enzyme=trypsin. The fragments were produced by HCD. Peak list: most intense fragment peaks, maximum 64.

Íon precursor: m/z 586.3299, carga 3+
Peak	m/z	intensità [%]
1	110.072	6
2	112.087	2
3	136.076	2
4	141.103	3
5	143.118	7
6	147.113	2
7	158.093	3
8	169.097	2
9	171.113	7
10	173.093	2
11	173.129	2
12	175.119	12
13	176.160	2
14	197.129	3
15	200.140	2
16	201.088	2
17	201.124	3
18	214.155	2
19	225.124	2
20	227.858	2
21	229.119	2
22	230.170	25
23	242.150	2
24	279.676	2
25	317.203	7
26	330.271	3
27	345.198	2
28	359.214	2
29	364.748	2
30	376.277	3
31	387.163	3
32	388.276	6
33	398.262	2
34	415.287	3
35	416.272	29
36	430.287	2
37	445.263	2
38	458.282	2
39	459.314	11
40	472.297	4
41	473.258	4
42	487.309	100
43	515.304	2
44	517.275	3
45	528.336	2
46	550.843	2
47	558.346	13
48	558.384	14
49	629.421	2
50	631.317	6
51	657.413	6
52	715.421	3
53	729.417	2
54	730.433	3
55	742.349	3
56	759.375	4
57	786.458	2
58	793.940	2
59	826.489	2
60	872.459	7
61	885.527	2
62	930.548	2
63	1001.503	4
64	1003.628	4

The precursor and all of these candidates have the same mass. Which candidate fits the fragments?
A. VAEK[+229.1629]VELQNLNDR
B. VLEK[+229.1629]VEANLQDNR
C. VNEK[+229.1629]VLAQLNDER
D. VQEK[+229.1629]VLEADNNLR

The peptide is VAEK[+229.1629]VELQNLNDR (A). Count of matched b and y ions: 11 for A, 2 for B, 1 for C and 2 for D.

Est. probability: 99%
Explained peaks:
ion	m/z
imm R-NH3	112.087
a2	143.118
y1-NH3	158.093
b2	171.113
y1	175.119
whole tag	230.170
y3-NH3	387.163
y4	517.275
a4	629.421
y5	631.317
b4	657.413
y10^2	729.417
y6-NH3	742.349
y6	759.375
y11^2	793.940
y7	872.459
b6	885.527
y8	1001.503